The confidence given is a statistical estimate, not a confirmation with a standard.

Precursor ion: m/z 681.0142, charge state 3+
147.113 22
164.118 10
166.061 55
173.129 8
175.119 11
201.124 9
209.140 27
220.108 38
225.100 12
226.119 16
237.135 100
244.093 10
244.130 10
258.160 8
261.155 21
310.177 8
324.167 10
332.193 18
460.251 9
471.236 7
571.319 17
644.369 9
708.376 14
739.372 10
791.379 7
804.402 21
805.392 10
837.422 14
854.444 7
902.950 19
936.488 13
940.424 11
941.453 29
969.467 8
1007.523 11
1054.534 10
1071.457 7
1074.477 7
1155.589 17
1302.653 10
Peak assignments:
147.113  y1 +K
261.155  y2 +N
332.193  y3 +A
460.251  y4 +Q
644.369  y6 +AL
804.402  y7 +C[+57.0215]
941.453  y8 +H
471.236  y8²⁺
1054.534  y9 +L
1155.589  y10 +T
1302.653  y11 +F
902.950  y16²⁺
237.135  b2 +VH
324.167  b3 +S
739.372  b7
244.130  y2-NH3
969.467  b9-H2O
209.140  a2
173.129  int. SL-CO
201.124  int. SL
225.100  int. HS
Top hit: VHSSSLQFTLHC[+57.0215]ALQANK
Est. probability: 99%
Elemental formula: C88H141N27O27S; Calculated mass: 2040.0211 Da; Precursor mass error: -0.2 ppm; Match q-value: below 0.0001; Order not fixed by the main ion series: V1-H2, S4-Q7, A13-L14

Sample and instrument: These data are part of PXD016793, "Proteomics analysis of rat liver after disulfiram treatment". Sampled organism(s): Rattus norvegicus. Sample conditions: strain: Sprague-Dawley; material: liver; treatment: none (standard diet alone); dose: 0 mg/kg body weight; medium: standard diet; time: 12 weeks. Proteolysis was carried out with trypsin. MS/MS on Q Exactive, fragmentation by HCD.